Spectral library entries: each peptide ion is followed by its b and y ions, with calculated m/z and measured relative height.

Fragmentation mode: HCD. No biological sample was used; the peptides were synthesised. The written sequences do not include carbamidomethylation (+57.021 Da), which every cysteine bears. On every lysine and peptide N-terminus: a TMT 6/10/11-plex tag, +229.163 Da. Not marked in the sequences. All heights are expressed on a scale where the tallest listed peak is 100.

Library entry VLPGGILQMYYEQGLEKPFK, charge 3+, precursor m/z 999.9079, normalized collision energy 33
329.24 62 b1
376.28 18 y1
442.32 100 b2
489.33 31 y4^2+
523.34 4 y2
539.38 3 b3
553.85 6 y5^2+
596.40 3 b4
610.39 5 y6^2+
620.40 59 y3
638.91 14 y7^2+
653.42 7 b5
702.93 18 y8^2+
766.50 23 b6
767.46 10 y9^2+
848.99 10 y10^2+
879.59 13 b7
930.52 9 y11^2+
977.65 13 y4
996.04 9 y12^2+
1007.65 11 b8
1060.07 5 y13^2+
1106.70 8 y5
1116.61 7 y14^2+
1138.69 7 b9
1189.66 17 b17^2+
1201.66 2 y16^2+
1219.78 2 y6
1230.17 3 y17^2+
1276.80 8 y7
1278.70 33 y18^2+
1301.75 4 b10
1311.72 2 b19^2+
1335.24 10 y19^2+
1404.86 3 y8
1464.81 2 b11
1533.90 3 y9
1593.85 2 b12
1696.97 2 y10

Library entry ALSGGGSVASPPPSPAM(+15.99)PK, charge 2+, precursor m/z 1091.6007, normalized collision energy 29
301.21 8 b1
376.28 3 y1
414.29 10 b2
473.33 42 y2
501.32 7 b3
558.34 3 b4
583.83 6 y9^2+
615.37 4 b5
620.36 5 y3
672.39 4 b6
759.42 14 b7
788.45 17 y5
858.49 22 b8
875.49 2 y6
929.53 36 b9
972.54 8 y7
1016.56 100 b10
1069.59 15 y8
1113.61 3 b11
1166.64 55 y9
1210.66 1 b12
1253.68 9 y10
1324.71 6 y11
1394.75 8 b14
1423.78 1 y12
1562.84 3 b16
1681.88 1 y16
1709.87 3 b17

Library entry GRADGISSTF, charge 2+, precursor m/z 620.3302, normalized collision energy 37
166.09 100 y1
267.13 91 y2
287.19 6 b1
343.69 59 b5^2+
354.17 3 y3
400.23 35 b6^2+
441.20 3 y4
443.29 12 b2
443.75 74 b7^2+
487.27 76 b8^2+
514.33 6 b3
537.79 56 b9^2+
629.36 68 b4
686.38 38 b5
799.46 32 b6
886.49 29 b7
973.53 24 b8
1074.57 9 b9

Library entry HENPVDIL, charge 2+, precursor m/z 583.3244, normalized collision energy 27
245.19 5 y2
354.19 10 b4^2+
403.72 7 b5^2+
461.24 100 b6^2+
496.27 1 b2
517.78 6 b7^2+
556.33 2 y5
610.31 11 b3
806.44 6 b5
921.46 15 b6

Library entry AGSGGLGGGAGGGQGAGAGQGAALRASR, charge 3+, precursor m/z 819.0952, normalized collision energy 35
175.12 67 y1
301.21 33 b1
333.19 33 y3
559.30 33 b5
672.39 67 b6
729.41 33 b7
843.45 67 b9
892.45 33 y22^2+
914.49 67 b10
971.51 33 b11
1006.01 33 y25^2+
1078.04 100 y27^2+
1085.55 33 b13
1097.57 67 b26^2+
1141.08 67 b27^2+

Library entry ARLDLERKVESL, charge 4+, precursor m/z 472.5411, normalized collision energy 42
132.10 18 y1
219.13 16 y2
229.16 28 b2^2+
285.70 2 b3^2+
301.21 9 b1
343.21 100 b4^2+
361.89 7 b7^3+
399.76 9 b5^2+
464.28 19 b6^2+
480.81 3 y6^2+
542.33 21 b7^2+
545.33 26 y7^2+
557.01 1 b10^3+
601.87 24 y8^2+
659.38 12 y9^2+
685.42 4 b4
715.92 6 y10^2+
804.50 2 y5
927.55 2 b6

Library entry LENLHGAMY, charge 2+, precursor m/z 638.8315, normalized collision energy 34
182.08 2 y1
313.12 5 y2
343.25 3 b1
418.75 37 b5^2+
447.26 100 b6^2+
472.30 4 b2
482.77 74 b7^2+
548.29 8 b8^2+
578.24 4 y5
586.34 20 b3
699.42 38 b4
836.48 4 b5
893.50 1 b6
964.54 1 b7

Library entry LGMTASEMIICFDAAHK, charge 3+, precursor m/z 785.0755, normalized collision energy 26
257.17 32 y2^2+
292.69 9 y3^2+
328.21 18 y4^2+
343.25 14 b1
376.28 64 y1
385.72 9 y5^2+
459.26 14 y6^2+
513.33 68 y2
531.32 5 b3
539.27 23 y7^2+
584.37 36 y3
595.81 23 y8^2+
632.36 9 b4
655.41 32 y4
703.40 18 b5
770.44 41 y5
790.43 14 b6
917.50 36 y6
919.48 95 b7
1050.52 100 b8
1077.53 64 y7
1163.60 68 b9
1190.62 36 y8
1276.68 32 b10
1303.70 5 y9
1436.71 5 b11

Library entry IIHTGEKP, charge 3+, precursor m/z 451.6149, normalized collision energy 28
116.07 23 y1
297.20 95 b3^2+
343.25 18 b1
347.73 59 b4^2+
376.24 21 b5^2+
380.72 8 y5^2+
440.76 85 b6^2+
449.25 8 y6^2+
456.34 100 b2
473.33 54 y2
593.40 46 b3
602.37 15 y3
619.39 8 b7^2+
659.39 54 y4
760.44 26 y5

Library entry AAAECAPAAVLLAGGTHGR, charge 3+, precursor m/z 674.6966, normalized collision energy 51
175.12 17 y1
232.14 12 y2
301.21 50 b1
369.20 7 y3
372.24 85 b2
443.28 100 b3
470.25 2 y4
527.27 2 y5
572.32 93 b4
584.29 8 y6
655.33 9 y7
732.35 68 b5
768.41 5 y8
803.39 49 b6
881.50 3 y9
900.44 2 b7
971.48 3 b8
1042.52 1 b9

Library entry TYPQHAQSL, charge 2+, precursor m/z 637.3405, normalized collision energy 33
110.07 45 immonium H
132.10 4 y1
219.13 4 y2
331.22 8 b1
347.19 6 y3
418.23 2 y4
428.73 100 b5^2+
464.25 84 b6^2+
494.28 30 b2
528.28 77 b7^2+
555.29 10 y5
571.79 24 b8^2+
591.33 2 b3
719.39 96 b4
780.40 4 y7
856.45 25 b5
927.49 15 b6